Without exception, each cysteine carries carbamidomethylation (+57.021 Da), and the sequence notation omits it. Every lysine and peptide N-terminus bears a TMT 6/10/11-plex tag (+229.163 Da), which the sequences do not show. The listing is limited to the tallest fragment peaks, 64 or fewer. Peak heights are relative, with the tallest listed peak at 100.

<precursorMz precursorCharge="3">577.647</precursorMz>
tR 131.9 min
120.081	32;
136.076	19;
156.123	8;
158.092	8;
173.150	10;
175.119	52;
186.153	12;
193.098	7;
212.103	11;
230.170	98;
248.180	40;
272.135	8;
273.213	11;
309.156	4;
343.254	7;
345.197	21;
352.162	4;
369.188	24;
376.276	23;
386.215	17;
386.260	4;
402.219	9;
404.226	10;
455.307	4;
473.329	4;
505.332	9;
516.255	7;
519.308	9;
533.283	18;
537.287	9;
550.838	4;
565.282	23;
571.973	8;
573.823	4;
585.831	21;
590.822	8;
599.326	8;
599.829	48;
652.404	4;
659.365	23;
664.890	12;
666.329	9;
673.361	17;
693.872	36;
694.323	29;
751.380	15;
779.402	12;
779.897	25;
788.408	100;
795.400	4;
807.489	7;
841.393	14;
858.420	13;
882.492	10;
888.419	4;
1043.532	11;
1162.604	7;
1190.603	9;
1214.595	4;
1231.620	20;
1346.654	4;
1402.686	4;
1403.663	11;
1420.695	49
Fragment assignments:
  175.12 y1+ +R
  386.22 y3+ +PN
  533.28 y4+ +F
  519.31 y6++ +FK
  693.87 y9++ +GYE
  345.20 b1+ +D
  402.22 b2+ +G
  565.28 b3+ +Y
  694.32 b4+ +E
  841.39 b5+ +F
  599.83 b6++ +K
  673.36 b7++ +F
  158.09 y1-NH3+
  272.14 y2-NH3+
  369.19 y3-NH3+
  516.26 y4-NH3+
  590.82 b6-H2O++
  537.29 a3+
  666.33 a4+
  571.97 parent-NH3+++
  652.40 FKF internal
  120.08 imm(F)
  136.08 imm(Y)
  230.17 whole tag
Peptide call: DGYEFKFPNR
Confidence: almost certain, 99%
Other contenders: -
Modified residues: only the fixed ones
Molecular formula: C75[13C]8H121N17[15N]2O21
Monoisotopic mass: 1729.9194 Da
Matched intensity: 49%
Bond coverage: 8 of 9
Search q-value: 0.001

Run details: Organism of origin: Homo sapiens. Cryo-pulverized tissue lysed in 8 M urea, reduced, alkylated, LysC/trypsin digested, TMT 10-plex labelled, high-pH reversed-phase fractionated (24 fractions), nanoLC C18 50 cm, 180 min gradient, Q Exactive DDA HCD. The sample: material: lung tissue; clinical group: never-smoker lung adenocarcinoma without EGFR or ALK alteration; extract: tryptic peptides, high-pH reversed-phase fraction, global proteome; fraction: 22. Digestion of the proteins employed trypsin. For these measurements the instrument was Q Exactive and fragmentation was done by HCD.